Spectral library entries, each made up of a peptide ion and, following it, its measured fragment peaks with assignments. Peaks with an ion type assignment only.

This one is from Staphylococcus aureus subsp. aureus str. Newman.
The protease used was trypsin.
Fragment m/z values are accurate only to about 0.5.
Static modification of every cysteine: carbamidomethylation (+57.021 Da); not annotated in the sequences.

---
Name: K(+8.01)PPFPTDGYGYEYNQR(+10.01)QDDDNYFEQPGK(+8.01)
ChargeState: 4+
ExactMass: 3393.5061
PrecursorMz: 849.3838
productMz: [309.3,438.7,506.4,535.1,548.4,566.3,616.5,679.0,681.1,713.4,714.5,764.4,776.5,791.5,802.4,815.5,876.5,883.5,894.9,936.4,944.1,990.5,1018.1,1029.8,1082.7,1164.2,1203.3,1260.3,1341.8]
intensity: [18,6,8,6,5,14,5,9,16,58,13,9,15,9,12,11,16,8,100,23,30,9,48,55,24,13,23,49,13]
annotation: ["y3+","y7++","b9++","b10++","y5-H2O+","y5+","b11++","y16+++","b12++","y6+","y6+ iso1","b19+++","y18+++","b7+","b20+++","y13++","y7+","b15++","b22+++","y15++","b23+++","y8+","y16++","b25+++","y17++","y18++","b20++","b21++","b22++"]
Confidence in the match: very strong, 99%